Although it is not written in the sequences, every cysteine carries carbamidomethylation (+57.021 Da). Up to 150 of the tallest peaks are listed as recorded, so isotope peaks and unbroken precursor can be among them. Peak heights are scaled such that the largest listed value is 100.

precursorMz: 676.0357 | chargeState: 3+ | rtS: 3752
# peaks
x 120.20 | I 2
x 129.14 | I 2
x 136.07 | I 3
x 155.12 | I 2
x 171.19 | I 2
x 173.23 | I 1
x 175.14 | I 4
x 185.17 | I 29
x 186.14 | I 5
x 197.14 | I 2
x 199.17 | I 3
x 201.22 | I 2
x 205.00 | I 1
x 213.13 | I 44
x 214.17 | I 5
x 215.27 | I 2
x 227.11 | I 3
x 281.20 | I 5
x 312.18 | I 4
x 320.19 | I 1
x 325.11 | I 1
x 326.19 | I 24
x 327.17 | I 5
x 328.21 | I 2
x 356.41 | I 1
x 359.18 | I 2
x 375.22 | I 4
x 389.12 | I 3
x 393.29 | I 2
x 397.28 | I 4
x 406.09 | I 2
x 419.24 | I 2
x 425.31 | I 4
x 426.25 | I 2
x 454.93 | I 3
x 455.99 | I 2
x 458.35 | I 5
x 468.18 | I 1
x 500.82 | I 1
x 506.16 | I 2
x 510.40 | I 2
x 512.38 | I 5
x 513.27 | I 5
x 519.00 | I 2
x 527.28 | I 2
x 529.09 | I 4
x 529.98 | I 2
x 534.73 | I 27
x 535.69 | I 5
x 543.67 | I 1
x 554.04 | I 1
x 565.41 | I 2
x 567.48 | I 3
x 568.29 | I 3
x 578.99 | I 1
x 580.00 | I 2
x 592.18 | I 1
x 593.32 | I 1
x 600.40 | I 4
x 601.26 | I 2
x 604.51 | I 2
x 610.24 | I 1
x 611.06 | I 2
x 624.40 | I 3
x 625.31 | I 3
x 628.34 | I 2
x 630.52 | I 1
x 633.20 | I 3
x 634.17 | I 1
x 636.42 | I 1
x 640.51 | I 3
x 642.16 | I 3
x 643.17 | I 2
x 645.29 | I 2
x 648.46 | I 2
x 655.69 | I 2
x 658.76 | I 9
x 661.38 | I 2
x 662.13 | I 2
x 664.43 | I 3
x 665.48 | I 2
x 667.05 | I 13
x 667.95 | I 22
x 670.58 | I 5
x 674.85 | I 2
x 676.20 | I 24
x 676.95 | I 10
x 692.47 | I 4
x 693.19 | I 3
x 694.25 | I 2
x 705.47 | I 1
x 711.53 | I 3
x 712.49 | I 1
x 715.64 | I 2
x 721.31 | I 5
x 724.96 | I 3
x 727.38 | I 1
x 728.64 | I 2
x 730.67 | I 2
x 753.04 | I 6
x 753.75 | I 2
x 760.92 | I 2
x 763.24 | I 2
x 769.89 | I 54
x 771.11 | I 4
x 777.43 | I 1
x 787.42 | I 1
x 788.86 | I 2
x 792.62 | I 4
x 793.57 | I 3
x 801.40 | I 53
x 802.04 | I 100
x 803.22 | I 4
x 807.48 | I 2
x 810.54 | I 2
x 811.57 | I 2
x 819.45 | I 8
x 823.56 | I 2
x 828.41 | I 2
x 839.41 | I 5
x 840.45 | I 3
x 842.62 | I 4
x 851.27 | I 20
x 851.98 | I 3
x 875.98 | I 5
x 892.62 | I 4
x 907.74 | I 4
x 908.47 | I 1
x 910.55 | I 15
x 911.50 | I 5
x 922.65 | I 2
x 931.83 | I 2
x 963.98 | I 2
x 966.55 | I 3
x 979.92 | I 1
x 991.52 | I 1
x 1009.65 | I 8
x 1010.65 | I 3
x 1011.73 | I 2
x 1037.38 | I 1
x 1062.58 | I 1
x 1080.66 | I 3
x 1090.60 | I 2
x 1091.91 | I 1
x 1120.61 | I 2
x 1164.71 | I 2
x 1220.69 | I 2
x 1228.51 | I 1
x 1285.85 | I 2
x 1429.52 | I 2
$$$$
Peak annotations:
175.14,y1 +R
375.22,y3 +SL
512.38,y4 +H
839.41,y7 +QAQ
910.55,y8 +A
1009.65,y9 +V
1080.66,y10 +A
753.04,y14++
801.40,y15++ +P
534.73,y15+++
851.27,y16++ +V
963.98,y18++ +II
213.13,b2 +VI
326.19,b3 +I
425.31,b4 +V
658.76,b13++
185.17,a2
136.07,immonium Y
840.45,y7 iso1
911.50,y8 iso1
1010.65,y9 iso1
Interpretation: VIIVPGYGM[+15.9949]AVAQAQHSLR
Estimated confidence: firm, 99%
PTMs: oxidation on M9; Molecular formula: C90H148N26O25S; Error: +1.1 ppm; Explained intensity: 35%; Bonds covered: 13 of 18; Measured neutral mass: 2025.085 Da

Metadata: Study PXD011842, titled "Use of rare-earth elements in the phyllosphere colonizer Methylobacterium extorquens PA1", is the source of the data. Sample species: Methylorubrum extorquens PA1. Conditions of this sample: strain: PA1; material: bacterial cells; setting: in planta (Arabidopsis thaliana phyllosphere). Proteins were digested with trypsin. The measurements used Orbitrap Fusion as the mass spectrometer and HCD for fragmentation. Fragment masses are of low resolution, good to about 0.5 m/z.